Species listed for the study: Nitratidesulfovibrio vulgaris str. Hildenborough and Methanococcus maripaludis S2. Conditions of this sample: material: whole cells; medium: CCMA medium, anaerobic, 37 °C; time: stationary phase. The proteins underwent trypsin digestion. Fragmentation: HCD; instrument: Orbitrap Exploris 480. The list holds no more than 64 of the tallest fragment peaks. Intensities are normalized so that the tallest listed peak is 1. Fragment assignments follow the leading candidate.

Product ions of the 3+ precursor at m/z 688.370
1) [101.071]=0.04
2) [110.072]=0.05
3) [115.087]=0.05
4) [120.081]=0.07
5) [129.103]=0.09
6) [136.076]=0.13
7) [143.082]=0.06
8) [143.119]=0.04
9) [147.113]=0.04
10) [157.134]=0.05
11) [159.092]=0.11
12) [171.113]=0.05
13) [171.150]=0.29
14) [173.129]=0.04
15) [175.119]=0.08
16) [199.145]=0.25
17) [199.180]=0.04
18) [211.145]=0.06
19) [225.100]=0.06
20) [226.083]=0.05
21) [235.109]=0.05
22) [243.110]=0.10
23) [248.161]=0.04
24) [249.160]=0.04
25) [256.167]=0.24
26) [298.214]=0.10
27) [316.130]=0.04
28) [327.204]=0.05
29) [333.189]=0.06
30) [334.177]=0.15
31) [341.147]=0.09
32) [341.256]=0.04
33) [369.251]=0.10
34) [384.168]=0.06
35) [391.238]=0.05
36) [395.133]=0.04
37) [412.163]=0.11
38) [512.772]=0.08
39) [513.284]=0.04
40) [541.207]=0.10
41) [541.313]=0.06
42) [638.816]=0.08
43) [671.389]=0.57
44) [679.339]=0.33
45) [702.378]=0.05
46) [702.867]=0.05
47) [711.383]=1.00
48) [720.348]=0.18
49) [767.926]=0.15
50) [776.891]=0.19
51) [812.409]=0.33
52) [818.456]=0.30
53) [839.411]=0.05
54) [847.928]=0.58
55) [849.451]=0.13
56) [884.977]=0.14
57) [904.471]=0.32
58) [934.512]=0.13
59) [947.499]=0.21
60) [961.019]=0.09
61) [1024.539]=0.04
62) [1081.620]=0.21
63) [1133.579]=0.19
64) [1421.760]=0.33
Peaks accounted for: immonium Q = 101.071 | immonium H = 110.072 | a2 = 115.087 | immonium F = 120.081 | immonium Y = 136.076 | b2 = 143.082 | y1 = 175.119 | b3 = 256.167 | internal-ALL = 298.214 | a4 = 341.256 | b4 = 369.251 | y8++ = 512.772 | y10++ = 638.816 | y11++ = 720.348 | y12++ = 776.891 | y13++ = 812.409 | y14-NH3++ = 839.411 | y14++ = 847.928 | y15++ = 904.471 | y16++ = 961.019 | y8 = 1024.539
Possible peptides: {"AALLAALYHDTGRFPQYR": "99%"}
Modified residues: none
Calculated monoisotopic mass: 2062.0748 Da
Species: Nitratidesulfovibrio vulgaris
Measured neutral mass: 2062.088 Da
Order taken from the database: H9-D10, T11-Y17